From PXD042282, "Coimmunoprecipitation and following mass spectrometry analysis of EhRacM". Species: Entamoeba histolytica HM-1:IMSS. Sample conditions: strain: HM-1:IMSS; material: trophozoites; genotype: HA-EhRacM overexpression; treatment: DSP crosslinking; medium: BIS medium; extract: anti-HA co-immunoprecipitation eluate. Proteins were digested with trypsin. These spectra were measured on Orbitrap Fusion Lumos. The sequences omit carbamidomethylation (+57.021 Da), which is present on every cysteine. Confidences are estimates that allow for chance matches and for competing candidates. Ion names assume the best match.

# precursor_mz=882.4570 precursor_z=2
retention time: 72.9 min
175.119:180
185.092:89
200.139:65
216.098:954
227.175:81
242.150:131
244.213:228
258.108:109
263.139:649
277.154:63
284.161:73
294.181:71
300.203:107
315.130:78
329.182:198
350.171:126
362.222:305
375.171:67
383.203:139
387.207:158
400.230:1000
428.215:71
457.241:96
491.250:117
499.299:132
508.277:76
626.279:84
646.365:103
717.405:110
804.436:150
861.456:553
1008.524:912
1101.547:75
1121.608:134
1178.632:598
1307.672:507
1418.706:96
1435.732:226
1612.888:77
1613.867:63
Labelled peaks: y1 175.119 | b2 216.098 | int(IQ) 242.150 | int(QE) 258.108 | int(QEG) 315.130 | b3 329.182 | y3-NH3 383.203 | y3 400.230 | int(IQEG) 428.215 | b4 457.241 | y4 499.299 | b6-NH3 626.279 | y5 646.365 | y6 717.405 | y7 804.436 | y8 861.456 | y9 1008.524 | y10 1121.608 | y11 1178.632 | y12 1307.672 | y13-NH3 1418.706 | y13 1435.732
Putative peptide: TNIQEGIFGSAFVPQR [0.99]
PTMs: none
Calculated mass: 1762.9002 Da
Mass error: -0.4 ppm
Bonds covered: 13 of 15
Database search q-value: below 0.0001
Protein match: Coronin (EHI_122800, C4M5M6)
Taxon: Entamoeba histolytica
Measured neutral mass: 1762.899 Da